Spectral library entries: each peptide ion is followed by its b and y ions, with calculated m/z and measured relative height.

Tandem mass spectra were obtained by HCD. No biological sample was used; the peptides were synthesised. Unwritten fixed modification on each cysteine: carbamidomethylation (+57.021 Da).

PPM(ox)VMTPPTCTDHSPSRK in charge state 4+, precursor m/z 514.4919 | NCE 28
147.1128 <6> = y1+, 195.1128 <1> = b2+, 287.6690 <2> = y5++,
342.1482 <4> = b3+, 356.1985 <5> = y6++, 429.2033 <3> = y11+++,
441.2166 <30> = b4+, 461.5542 <60> = y12+++, 464.2358 <3> = y8++,
487.2987 <15> = y4+, 495.2368 <1> = y13+++, 544.2511 <16> = y9++,
572.2571 <33> = b5+, 574.3307 <8> = y5+, 594.7750 <17> = y10++,
636.9515 <1> = b17+++, 643.3013 <100> = y11++, 653.3025 <2> = y17+++,
673.3048 <54> = b6+, 691.8277 <54> = y12++, 711.3896 <9> = y6+,
742.3516 <7> = y13++, 927.4643 <1> = y8+

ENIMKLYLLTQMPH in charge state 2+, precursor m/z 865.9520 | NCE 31
156.0768 <30> = y1+, 244.0928 <32> = b2+, 253.1295 <100> = y2+,
357.1768 <31> = b3+, 384.1700 <11> = y3+, 488.2173 <2> = b4+,
512.2286 <3> = y4+, 613.2762 <18> = y5+, 726.3604 <12> = y6+,
729.3964 <17> = b6+, 839.4444 <9> = y7+, 892.4597 <8> = b7+,
1002.5077 <15> = y8+, 1005.5438 <6> = b8+, 1115.5918 <15> = y9+,
1118.6278 <3> = b9+, 1219.6755 <3> = b10+, 1243.6868 <3> = y10+,
1347.7341 <3> = b11+, 1374.7272 <3> = y11+, 1478.7745 <2> = b12+

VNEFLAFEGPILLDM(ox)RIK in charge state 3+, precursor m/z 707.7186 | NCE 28
147.1128 <4> = y1+, 214.1186 <40> = b2+, 260.1969 <1> = y2+,
282.1703 <1> = y4++, 343.1612 <33> = b3+, 416.2980 <1> = y3+,
452.7679 <1> = y7++, 490.2296 <8> = b4+, 557.8363 <8> = y9++,
563.3334 <13> = y4+, 586.3470 <22> = y10++, 603.3137 <5> = b5+,
650.8683 <21> = y11++, 674.3508 <3> = b6+, 678.3604 <11> = y5+,
724.4025 <50> = y12++, 759.9211 <100> = y13++, 791.4444 <12> = y6+,
816.4631 <66> = y14++, 821.4192 <1> = b7+, 889.9973 <53> = y15++,
904.5284 <10> = y7+, 954.5186 <42> = y16++, 1011.5400 <17> = y17++,
1114.6653 <9> = y9+, 1171.6868 <12> = y10+, 1300.7294 <5> = y11+,
1447.7977 <1> = y12+, 1518.8348 <1> = y13+

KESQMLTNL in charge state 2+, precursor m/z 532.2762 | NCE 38
132.1019 <42> = y1+, 237.1214 <2> = b4++, 246.1448 <34> = y2+,
258.1448 <20> = b2+, 302.6416 <2> = b5++, 345.1768 <7> = b3+,
347.1925 <7> = y3+, 359.1836 <6> = b6++, 409.7075 <7> = b7++,
473.2354 <49> = b4+, 604.2759 <100> = b5+, 717.3600 <33> = b6+,
818.4077 <11> = b7+, 932.4506 <8> = b8+

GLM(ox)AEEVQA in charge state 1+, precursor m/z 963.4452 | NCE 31
171.1128 <13> = b2+, 218.1135 <21> = y2+, 318.1482 <100> = b3+,
389.1853 <55> = b4+, 518.2279 <49> = b5+, 647.2705 <70> = b6+,
746.3389 <35> = b7+

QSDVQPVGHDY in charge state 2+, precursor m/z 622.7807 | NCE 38
182.0812 <6> = y1+, 216.0979 <18> = b2+, 297.1081 <6> = y2+,
331.1248 <29> = b3+, 344.1585 <4> = y6++, 430.1932 <11> = b4+,
434.1670 <65> = y3+, 491.1885 <79> = y4+, 532.2438 <3> = b10++,
558.2518 <2> = b5+, 590.2569 <21> = y5+, 687.3097 <100> = y6+,
815.3682 <1> = y7+, 914.4366 <2> = y8+, 1029.4636 <4> = y9+,
1116.4956 <3> = y10+

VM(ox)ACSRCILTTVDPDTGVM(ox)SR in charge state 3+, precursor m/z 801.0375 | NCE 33
175.1190 <9> = y1+, 247.1111 <22> = b2+, 262.1510 <6> = y2+,
318.1482 <8> = b3+, 409.1864 <7> = y3+, 439.7055 <20> = y8++,
441.1750 <24> = b7++, 497.2189 <2> = y9++, 497.7170 <19> = b8++,
508.2548 <6> = y4+, 554.2590 <10> = b9++, 565.2762 <10> = y5+,
604.7828 <3> = b10++, 666.3239 <39> = y6+, 721.3120 <5> = b6+,
781.3509 <20> = y7+, 878.4036 <100> = y8+, 881.3427 <10> = b7+,
962.4668 <5> = y17++, 993.4306 <26> = y9+, 994.4267 <32> = b8+,
1078.0006 <2> = y19++, 1092.4990 <8> = y10+, 1107.5107 <18> = b9+,
1193.5466 <6> = y11+, 1208.5585 <6> = b10+, 1294.5944 <6> = y12+,
1309.6061 <4> = b11+, 1408.6746 <3> = b12+, 1523.7015 <4> = b13+

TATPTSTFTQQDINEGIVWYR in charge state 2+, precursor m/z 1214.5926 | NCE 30
173.0921 <19> = b2+, 175.1190 <25> = y1+, 274.1397 <13> = b3+,
338.1823 <43> = y2+, 371.1925 <2> = b4+, 472.2402 <6> = b5+,
524.2616 <100> = y3+, 559.2722 <5> = b6+, 623.3300 <75> = y4+,
660.3199 <6> = b7+, 736.4141 <9> = y5+, 793.4355 <48> = y6+,
807.3883 <7> = b8+, 908.4360 <5> = b9+, 922.4781 <24> = y7+,
1036.5210 <65> = y8+, 1078.0264 <74> = y18++, 1128.5502 <18> = y19++,
1149.6051 <31> = y9+, 1164.5531 <4> = b11+, 1264.6321 <48> = y10+,
1279.5801 <4> = b12+, 1392.6642 <51> = b13+, 1392.6907 <51> = y11+,
1520.7493 <26> = y12+, 1621.7969 <40> = y13+, 1768.8654 <18> = y14+,
1869.9130 <7> = y15+

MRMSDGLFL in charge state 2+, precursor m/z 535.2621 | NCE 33
132.1019 <22> = y1+, 279.1703 <35> = y2+, 288.1489 <2> = b2+,
621.2484 <19> = b5+, 678.2698 <38> = b6+, 791.3539 <100> = b7+,
938.4222 <27> = b8+

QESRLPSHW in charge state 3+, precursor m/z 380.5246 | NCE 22
205.0972 <18> = y1+, 258.1085 <3> = b2+, 263.6241 <23> = y4++,
320.1661 <1> = y5++, 342.1561 <16> = y2+, 398.2166 <11> = y6++,
399.7089 <1> = b7++, 429.1881 <22> = y3+, 441.7327 <55> = y7++,
468.2383 <14> = b8++, 506.2540 <27> = y8++, 526.2408 <100> = y4+,
639.3250 <5> = y5+, 798.4105 <3> = b7+